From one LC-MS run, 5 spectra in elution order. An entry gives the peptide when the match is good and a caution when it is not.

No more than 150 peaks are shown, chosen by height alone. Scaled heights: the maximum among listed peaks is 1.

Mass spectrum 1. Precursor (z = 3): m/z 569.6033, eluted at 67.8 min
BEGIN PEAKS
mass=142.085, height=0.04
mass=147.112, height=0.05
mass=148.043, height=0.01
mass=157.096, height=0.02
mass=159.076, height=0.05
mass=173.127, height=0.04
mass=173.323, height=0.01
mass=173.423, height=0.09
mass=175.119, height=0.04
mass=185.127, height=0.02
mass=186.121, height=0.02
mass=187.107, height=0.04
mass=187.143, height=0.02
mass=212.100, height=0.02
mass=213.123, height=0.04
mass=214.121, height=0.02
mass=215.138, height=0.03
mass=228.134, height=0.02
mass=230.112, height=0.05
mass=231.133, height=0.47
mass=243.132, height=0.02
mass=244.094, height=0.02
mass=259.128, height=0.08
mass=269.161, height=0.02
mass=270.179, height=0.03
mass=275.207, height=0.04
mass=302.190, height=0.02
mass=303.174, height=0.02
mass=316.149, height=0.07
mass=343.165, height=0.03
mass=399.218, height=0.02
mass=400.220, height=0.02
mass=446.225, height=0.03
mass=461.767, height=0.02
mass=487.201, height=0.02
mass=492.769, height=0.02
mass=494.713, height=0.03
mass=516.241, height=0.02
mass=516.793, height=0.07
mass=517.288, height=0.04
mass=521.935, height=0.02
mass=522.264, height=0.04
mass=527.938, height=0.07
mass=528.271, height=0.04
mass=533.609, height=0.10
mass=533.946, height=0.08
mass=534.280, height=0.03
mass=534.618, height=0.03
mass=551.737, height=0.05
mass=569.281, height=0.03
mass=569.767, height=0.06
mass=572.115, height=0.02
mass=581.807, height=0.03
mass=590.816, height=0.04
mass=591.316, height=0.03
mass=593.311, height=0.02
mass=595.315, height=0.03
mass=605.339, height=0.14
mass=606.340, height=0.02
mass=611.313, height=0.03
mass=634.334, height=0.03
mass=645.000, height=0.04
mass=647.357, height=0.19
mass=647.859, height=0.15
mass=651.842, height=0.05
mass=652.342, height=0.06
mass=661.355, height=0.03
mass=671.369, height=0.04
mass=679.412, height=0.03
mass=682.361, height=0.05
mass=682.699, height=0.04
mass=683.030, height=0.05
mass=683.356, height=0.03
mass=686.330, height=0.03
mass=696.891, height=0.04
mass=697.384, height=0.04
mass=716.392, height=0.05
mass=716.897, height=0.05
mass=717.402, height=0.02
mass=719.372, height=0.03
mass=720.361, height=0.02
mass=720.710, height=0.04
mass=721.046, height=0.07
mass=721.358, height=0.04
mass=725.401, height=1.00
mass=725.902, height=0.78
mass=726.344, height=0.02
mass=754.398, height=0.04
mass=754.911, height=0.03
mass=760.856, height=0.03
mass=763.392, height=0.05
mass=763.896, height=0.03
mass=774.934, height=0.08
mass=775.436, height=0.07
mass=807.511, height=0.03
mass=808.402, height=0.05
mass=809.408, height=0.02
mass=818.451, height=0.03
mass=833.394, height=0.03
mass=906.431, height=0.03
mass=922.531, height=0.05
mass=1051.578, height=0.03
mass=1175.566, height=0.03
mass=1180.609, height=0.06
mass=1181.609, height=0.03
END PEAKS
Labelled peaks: no ion series assigned
Rank 1: no peptide assigned
Measured neutral mass: 1705.788 Da

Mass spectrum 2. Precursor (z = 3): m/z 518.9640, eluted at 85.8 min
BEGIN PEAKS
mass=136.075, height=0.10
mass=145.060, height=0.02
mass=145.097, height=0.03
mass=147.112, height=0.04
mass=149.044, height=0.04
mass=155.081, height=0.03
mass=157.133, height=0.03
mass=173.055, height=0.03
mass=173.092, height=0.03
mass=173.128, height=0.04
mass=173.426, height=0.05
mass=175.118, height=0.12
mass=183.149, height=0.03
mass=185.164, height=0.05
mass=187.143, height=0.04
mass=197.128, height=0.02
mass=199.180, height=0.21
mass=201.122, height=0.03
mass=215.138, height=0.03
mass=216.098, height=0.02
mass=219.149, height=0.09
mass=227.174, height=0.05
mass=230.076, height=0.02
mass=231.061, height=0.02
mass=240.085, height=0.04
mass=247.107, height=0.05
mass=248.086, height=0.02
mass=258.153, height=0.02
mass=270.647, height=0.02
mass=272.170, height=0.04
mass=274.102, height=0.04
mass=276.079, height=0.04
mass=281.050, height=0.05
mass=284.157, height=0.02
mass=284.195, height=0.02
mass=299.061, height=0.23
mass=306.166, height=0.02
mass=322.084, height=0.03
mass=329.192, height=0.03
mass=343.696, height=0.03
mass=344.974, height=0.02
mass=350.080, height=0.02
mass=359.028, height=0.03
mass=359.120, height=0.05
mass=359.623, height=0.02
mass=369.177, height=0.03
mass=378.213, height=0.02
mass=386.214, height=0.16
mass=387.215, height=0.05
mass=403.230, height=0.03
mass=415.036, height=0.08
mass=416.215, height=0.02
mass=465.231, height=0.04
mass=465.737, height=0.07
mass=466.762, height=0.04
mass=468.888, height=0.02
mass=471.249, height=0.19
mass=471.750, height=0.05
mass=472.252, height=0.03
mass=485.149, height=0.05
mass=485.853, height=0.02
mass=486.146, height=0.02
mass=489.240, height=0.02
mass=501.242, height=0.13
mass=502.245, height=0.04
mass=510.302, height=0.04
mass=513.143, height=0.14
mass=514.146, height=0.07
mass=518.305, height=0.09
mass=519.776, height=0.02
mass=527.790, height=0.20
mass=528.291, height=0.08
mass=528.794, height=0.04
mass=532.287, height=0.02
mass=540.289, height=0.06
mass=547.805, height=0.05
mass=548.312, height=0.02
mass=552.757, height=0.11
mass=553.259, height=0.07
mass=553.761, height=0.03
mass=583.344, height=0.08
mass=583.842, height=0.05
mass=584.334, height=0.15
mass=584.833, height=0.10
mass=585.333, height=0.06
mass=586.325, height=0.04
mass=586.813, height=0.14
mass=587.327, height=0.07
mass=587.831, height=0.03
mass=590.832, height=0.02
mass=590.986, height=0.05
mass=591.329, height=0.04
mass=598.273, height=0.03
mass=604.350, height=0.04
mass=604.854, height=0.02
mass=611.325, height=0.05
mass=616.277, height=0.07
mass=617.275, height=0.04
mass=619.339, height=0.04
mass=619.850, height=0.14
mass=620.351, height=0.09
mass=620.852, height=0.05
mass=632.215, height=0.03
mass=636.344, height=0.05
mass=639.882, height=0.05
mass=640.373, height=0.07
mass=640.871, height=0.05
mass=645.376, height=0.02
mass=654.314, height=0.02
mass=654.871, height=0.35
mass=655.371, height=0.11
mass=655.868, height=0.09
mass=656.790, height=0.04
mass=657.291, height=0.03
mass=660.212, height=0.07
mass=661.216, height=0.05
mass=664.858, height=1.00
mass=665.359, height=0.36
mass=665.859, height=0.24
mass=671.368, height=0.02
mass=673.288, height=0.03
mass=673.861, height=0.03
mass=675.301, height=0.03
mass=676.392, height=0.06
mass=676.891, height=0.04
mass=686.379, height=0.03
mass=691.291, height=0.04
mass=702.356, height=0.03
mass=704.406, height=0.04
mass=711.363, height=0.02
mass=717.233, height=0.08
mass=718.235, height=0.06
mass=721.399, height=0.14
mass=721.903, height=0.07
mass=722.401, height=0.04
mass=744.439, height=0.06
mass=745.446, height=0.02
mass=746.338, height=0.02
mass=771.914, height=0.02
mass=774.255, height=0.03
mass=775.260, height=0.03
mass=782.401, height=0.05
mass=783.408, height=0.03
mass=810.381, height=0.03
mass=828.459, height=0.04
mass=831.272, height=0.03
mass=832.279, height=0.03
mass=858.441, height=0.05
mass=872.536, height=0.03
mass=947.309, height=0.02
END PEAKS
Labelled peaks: 175.118: y1 +R, 858.441: y8, 586.813: y11++ +GTR, 636.344: y12++ +V, 664.858: y13++ +G, 721.399: y14++ +I, 227.174: b2 +II, 284.195: b3 +G, 527.790: b10++, 199.180: a2, 528.291: b10++ isotope, 528.794: b10++ 2nd isotope, 665.359: y13++ isotope, 665.859: y13++ 2nd isotope, 721.903: y14++ isotope, 722.401: y14++ 2nd isotope
Rank 1: IIGVGTRPVC[+58.0055]AALAR
Certainty: 85%
Also possible: none in contention
Measured neutral mass: 1553.870 Da

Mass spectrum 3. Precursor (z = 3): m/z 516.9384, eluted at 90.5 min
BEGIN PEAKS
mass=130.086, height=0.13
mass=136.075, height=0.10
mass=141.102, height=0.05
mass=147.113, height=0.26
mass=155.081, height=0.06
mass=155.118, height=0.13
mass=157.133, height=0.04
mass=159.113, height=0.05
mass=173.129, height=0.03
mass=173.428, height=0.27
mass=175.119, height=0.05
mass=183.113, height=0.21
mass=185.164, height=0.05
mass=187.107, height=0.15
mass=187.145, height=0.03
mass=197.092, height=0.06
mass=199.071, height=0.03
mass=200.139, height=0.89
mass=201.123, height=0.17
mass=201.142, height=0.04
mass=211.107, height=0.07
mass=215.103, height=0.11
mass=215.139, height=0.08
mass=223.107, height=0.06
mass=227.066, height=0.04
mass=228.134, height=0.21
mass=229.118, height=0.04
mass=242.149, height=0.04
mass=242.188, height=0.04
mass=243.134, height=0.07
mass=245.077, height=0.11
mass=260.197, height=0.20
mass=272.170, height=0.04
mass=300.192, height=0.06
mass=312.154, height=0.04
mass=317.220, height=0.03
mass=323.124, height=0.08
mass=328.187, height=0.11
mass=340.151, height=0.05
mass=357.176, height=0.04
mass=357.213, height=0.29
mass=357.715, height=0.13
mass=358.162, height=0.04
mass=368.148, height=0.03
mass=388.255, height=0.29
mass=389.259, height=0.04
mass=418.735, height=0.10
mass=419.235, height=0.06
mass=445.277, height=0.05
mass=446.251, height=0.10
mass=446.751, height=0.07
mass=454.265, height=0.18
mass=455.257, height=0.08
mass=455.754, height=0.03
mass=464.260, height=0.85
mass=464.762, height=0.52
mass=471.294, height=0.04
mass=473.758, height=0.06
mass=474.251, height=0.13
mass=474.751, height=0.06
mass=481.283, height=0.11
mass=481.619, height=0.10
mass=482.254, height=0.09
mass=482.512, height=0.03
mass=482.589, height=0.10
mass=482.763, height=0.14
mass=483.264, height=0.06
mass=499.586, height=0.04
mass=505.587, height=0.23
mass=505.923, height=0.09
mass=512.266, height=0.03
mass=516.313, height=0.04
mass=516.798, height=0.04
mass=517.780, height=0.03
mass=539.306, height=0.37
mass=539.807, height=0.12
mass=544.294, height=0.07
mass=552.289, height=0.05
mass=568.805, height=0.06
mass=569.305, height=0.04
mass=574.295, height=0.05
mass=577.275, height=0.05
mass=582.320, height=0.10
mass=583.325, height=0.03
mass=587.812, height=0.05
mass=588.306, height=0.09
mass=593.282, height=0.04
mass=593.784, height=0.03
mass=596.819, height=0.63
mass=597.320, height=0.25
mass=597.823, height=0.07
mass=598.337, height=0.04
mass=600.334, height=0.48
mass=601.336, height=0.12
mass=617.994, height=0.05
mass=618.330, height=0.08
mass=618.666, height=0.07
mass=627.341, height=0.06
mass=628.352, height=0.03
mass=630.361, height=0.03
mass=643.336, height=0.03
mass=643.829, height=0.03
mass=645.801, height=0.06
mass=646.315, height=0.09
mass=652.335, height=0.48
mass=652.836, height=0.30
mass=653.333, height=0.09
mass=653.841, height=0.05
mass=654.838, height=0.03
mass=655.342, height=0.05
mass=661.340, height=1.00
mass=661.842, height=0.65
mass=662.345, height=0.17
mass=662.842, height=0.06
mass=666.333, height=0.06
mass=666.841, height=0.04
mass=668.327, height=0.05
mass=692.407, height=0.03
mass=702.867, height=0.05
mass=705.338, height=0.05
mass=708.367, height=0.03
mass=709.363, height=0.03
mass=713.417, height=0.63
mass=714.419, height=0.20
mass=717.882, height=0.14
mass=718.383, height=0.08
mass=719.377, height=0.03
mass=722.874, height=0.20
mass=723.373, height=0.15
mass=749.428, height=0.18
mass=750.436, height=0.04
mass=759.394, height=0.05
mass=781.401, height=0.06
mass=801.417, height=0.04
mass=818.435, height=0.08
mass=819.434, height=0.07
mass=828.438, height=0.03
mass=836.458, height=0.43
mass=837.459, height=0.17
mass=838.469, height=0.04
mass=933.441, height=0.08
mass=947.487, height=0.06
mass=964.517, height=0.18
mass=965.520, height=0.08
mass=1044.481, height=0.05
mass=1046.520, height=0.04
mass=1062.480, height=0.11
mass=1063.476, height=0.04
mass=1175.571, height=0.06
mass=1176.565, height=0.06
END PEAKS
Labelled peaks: 147.113: y1 +K, 260.197: y2 +I, 692.407: y5 +FRE, 749.428: y6 +G, 836.458: y7 +S, 418.735: y7++, 964.517: y8 +Q, 482.763: y8++, 539.306: y9++ +L, 596.819: y10++ +D, 661.340: y11++ +E, 717.882: y12++ +L, 228.134: b2 +NL, 357.176: b3 +E, 130.086: y1-NH3, 242.188: y2-H2O, 947.487: y8-NH3, 473.758: y8-H2O++, 474.251: y8-NH3++, 587.812: y10-H2O++, 588.306: y10-NH3++, 652.335: y11-H2O++, 211.107: b2-NH3, 340.151: b3-NH3, 200.139: a2, 201.123: int. DL-CO, 215.139: int. LE-CO, 227.066: int. ED-H2O, 229.118: int. DL, 242.149: int. LQ, 243.134: int. LE, 245.077: int. ED, 358.162: int. LED, 201.142: a2 isotope, 419.235: y7++ isotope, 474.751: y8-NH3++ isotope, 483.264: y8++ isotope, 539.807: y9++ isotope, 597.320: y10++ isotope, 597.823: y10++ 2nd isotope, 652.836: y11-H2O++ isotope, 653.333: y11-H2O++ 2nd isotope, 661.842: y11++ isotope, 662.345: y11++ 2nd isotope, 662.842: y11++ 3rd isotope, 718.383: y12++ isotope, 750.436: y6 isotope, 837.459: y7 isotope, 838.469: y7 2nd isotope, 965.520: y8 isotope
Rank 1: NLEDLQSGFREIK
Certainty: 99%
Also possible: none in contention
Molecular formula: C67H109N19O23
Precursor mass error: -0.6 ppm
Measured neutral mass: 1547.793 Da

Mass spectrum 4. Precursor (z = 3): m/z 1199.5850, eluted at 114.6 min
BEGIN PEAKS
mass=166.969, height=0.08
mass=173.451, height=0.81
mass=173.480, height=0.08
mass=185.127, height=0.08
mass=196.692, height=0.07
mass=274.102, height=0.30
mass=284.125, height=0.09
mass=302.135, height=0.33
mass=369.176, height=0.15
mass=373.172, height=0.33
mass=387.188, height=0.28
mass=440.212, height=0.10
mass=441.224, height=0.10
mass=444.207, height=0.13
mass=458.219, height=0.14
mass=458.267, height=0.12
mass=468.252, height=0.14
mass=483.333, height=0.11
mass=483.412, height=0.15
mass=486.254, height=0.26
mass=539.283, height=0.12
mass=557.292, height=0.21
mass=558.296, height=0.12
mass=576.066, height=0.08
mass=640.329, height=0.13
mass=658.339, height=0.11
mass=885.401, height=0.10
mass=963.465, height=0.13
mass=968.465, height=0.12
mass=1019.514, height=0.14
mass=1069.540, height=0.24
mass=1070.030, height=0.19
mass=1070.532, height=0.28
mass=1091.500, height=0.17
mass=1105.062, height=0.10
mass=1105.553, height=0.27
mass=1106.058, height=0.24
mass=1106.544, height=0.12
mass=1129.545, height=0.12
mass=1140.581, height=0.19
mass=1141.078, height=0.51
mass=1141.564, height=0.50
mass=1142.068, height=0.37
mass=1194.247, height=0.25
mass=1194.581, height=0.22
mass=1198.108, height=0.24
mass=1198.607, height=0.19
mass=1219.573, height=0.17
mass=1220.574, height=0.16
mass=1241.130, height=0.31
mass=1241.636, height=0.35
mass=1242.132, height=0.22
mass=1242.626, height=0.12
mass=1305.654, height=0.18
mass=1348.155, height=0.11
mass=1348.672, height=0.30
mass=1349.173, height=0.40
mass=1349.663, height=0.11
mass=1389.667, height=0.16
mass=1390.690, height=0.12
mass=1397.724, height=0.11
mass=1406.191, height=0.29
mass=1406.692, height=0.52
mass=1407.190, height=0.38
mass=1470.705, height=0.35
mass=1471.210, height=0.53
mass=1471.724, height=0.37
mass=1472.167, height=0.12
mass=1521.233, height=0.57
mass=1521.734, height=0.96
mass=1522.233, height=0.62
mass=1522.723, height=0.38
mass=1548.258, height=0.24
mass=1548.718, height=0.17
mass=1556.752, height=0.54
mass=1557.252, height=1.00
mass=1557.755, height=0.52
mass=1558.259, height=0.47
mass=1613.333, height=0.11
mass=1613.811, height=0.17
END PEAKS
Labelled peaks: 1091.500: y10, 1219.573: y11 +K, 1389.667: y13 +AV, 1069.540: y20++, 1105.062: y21++ +A, 1140.581: y22++ +A, 1348.155: y26++, 302.135: b3 +VSD, 373.172: b4 +A, 486.254: b5 +L, 557.292: b6 +A, 658.339: b7 +T, 444.207: y8-H2O++, 284.125: b3-H2O, 468.252: b5-H2O, 539.283: b6-H2O, 640.329: b7-H2O, 274.102: int. SDA, 387.188: int. SDAL, 558.296: b6 isotope, 1220.574: y11 isotope
Rank 1: VSDALATEDSQSLAATTYGNIVAVKEGEENSDAIK
Certainty: 90%
Also possible: none in contention
Molecular formula: C151H246N40O61
Precursor mass error: -1.3 ppm
Measured neutral mass: 3595.733 Da

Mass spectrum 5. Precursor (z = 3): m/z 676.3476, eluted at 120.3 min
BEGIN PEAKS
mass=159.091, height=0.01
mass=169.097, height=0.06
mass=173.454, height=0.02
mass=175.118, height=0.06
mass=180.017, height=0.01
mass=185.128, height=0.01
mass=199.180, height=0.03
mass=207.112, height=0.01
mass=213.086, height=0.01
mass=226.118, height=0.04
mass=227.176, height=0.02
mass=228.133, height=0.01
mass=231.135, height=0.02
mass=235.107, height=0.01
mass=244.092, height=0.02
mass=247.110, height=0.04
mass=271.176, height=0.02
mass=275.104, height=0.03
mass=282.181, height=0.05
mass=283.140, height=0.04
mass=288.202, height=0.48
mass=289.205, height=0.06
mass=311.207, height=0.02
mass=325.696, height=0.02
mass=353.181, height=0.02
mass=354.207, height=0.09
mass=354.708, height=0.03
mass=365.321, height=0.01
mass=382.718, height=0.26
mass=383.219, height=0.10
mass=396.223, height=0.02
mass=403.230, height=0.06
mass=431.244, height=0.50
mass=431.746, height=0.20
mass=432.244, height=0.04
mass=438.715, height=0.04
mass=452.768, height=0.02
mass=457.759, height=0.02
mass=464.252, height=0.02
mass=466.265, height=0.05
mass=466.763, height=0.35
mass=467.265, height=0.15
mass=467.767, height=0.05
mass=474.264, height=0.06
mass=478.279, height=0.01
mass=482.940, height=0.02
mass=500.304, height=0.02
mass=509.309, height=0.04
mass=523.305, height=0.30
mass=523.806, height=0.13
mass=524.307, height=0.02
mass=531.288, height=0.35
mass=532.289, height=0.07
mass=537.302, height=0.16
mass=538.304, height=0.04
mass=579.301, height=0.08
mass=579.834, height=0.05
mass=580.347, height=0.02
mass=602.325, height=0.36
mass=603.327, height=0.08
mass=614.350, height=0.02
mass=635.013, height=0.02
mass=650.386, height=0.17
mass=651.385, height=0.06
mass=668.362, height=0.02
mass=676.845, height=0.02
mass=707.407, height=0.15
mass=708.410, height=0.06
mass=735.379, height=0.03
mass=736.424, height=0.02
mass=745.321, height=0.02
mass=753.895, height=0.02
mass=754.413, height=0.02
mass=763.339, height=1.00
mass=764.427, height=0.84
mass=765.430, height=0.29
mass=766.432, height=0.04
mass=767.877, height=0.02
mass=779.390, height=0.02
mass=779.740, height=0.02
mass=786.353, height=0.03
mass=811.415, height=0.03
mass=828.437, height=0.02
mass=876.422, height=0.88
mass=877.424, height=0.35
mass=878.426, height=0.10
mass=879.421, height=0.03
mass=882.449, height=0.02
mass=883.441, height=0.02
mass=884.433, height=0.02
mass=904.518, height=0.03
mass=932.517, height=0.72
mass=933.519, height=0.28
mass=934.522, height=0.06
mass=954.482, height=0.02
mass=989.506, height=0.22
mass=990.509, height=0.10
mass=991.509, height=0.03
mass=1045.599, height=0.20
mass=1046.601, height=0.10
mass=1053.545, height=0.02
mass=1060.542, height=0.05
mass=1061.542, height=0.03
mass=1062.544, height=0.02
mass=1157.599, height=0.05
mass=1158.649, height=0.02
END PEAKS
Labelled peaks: no ion series assigned
Rank 1: none found
Measured neutral mass: 2026.021 Da

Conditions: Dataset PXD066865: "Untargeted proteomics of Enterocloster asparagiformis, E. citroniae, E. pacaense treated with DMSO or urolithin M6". Sample details: material: cell lysate; treatment: vehicle (DMSO); time: 4 h. Digestion was done with trypsin. Mass spectrometer used: Orbitrap Fusion.